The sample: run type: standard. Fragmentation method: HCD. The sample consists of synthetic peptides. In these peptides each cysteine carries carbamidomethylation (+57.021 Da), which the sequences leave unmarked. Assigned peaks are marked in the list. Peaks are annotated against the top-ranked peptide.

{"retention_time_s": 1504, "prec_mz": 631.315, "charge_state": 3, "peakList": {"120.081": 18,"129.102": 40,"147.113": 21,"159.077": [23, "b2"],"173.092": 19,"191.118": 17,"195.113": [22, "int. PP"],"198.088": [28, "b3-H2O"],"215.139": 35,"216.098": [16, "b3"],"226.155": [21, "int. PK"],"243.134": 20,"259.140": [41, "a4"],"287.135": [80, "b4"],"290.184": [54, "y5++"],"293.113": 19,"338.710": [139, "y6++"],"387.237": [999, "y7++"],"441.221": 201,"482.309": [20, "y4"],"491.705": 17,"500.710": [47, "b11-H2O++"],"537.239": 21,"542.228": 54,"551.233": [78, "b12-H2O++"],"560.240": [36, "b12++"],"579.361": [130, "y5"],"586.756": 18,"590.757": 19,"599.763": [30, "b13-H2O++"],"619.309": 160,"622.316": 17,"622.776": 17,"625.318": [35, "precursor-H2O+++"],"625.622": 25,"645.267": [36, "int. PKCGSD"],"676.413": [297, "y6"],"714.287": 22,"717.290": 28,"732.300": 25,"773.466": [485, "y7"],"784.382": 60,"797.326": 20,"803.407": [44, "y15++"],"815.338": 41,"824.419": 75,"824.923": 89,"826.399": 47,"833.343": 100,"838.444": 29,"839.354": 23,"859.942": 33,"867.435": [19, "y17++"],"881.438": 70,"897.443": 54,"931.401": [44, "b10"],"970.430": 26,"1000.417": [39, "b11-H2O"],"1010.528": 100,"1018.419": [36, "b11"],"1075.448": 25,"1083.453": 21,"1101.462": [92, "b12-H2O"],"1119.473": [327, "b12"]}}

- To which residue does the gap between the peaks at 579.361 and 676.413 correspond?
  Subtraction gives 97.052, which matches the residue mass of proline (P) (97.053).

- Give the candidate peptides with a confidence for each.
  GTGAPKCGSDSTPPPPLPR
Est. probability: 0.99

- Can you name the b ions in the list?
  b2, b3, b4, b10, b11 and b12.

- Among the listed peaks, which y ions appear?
  y4, y5, y6, y7, y15 and y17.

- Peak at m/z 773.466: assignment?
  Ion y7 is the peak at m/z 773.466: the last 7 residues (PPPPLPR), charge 1+.

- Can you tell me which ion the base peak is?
  You are looking at y7++ at m/z 387.237, which corresponds to the last 7 residues (PPPPLPR), charge 2+.